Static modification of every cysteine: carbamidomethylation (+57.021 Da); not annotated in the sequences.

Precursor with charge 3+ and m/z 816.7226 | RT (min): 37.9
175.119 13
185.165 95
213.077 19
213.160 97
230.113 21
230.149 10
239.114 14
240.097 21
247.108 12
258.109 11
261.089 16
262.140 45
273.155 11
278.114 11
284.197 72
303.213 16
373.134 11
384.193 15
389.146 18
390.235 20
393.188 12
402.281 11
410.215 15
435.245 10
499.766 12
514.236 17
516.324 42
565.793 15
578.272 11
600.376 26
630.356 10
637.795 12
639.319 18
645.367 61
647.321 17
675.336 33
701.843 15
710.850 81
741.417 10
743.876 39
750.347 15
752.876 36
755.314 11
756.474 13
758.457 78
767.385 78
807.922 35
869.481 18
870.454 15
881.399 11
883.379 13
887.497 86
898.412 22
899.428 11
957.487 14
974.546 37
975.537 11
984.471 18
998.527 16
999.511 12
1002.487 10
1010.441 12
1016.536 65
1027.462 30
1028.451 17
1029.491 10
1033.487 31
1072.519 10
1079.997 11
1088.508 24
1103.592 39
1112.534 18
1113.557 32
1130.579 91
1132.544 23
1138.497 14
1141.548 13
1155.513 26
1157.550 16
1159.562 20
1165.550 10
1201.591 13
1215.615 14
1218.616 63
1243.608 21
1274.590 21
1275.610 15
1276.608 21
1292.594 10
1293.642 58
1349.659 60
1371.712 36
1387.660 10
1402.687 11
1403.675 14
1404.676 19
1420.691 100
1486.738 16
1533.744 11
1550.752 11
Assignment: TK[Carbamyl]HTQQMEQYNEELENVRK - very likely, 85% / [Carbamyl]-TKHTQQMEQYNEELENVRK - long shot, 5%
Modifications: carbamylation on K2
Molecular formula: C101H162N32O37S
Calculated monoisotopic mass: 2447.1499 Da
Precursor error: -1.6 ppm
Backbone bonds with an ion: 15 of 18
Neutral mass: 2447.146 Da
Order not fixed by the main ion series: T1-K2, T4-Q5, R18-K19
Ion assignments (first sequence): y2 (303.21) | y3 (402.28) | y4 (516.32) | y5 (645.37) | y6 (758.46) | y7 (887.50) | y8 (1016.54) | y9 (1130.58) | y9^2+ (565.79) | y10 (1293.64) | y10^2+ (647.32) | y12 (1550.75) | y17^2+ (1088.51) | b2 (273.16) | b3 (410.22) | b5 (639.32) | b6 (767.39) | b6^2+ (384.19) | b7 (898.41) | b8 (1027.46) | b8^2+ (514.24) | b9 (1155.51) | y6-17 (741.42) | y7-18 (869.48) | y7-18^2+ (435.25) | y8-18 (998.53) | y8-17 (999.51) | y8-18^2+ (499.77) | y9-17 (1113.56) | y10-17 (1276.61) | y11-18 (1403.68) | y11-17 (1404.68) | y17-17^2+ (1080.00) | y18-17^2+ (1165.55) | b3-17 (393.19) | b6-17 (750.35) | b7-17 (881.40) | b8-17 (1010.44) | b9-17 (1138.50) | int. TQ (230.11) | int. HT (239.11) | int. EQ-18 (240.10) | int. EQ (258.11) | int. ME (261.09) | int. YN (278.11) | int. NEE (373.13) | int. QME (389.15)

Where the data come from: Biological source: Dreissena polymorpha. The protein sample was treated with trypsin for digestion. Acquired on Q Exactive.